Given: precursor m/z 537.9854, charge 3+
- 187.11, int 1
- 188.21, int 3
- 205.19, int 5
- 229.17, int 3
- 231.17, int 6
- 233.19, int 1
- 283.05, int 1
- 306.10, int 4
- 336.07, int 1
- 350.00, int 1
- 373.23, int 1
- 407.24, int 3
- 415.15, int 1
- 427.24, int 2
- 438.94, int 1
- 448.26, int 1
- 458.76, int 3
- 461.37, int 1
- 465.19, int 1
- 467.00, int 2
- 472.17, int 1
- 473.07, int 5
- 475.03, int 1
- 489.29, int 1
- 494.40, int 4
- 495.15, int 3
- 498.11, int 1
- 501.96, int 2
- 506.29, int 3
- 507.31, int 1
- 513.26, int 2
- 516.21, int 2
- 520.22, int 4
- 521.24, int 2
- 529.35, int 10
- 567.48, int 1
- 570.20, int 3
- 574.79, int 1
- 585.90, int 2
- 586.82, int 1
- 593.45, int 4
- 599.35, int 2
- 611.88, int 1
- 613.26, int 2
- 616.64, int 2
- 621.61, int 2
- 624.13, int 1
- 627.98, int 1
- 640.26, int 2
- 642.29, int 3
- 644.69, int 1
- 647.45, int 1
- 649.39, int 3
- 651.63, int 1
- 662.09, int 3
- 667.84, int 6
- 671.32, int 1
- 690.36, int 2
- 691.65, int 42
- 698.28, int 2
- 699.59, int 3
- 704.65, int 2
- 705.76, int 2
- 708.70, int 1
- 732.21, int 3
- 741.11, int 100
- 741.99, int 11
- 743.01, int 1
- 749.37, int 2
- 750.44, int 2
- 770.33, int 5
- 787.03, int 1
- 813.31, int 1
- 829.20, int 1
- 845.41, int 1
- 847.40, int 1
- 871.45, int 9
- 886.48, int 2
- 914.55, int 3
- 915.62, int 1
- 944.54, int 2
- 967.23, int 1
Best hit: KVTVNGVDMKLPVVL - 90%
Calculated monoisotopic mass: 1610.9429 Da | Explained intensity: 48% | Bond coverage: 6 of 14 | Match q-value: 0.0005 | From protein: IgGFc-binding protein (FCGBP, Q9Y6R7)
Marked peaks:
y2	231.17
b8++	407.24
y4	427.24
b6	599.35
b13++	691.65
b14++	741.11
y8	914.55
y8 iso1	915.62

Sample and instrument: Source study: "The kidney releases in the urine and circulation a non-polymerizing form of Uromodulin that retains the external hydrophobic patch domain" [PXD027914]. The sample was prepared from Homo sapiens. Recorded for this sample: method: Orbitrap Fusion Lumos, chymotrypsin digest, CID. The protease used was chymotrypsin. The experiment used CID for fragmentation. Fragment tolerance: 0.5 m/z.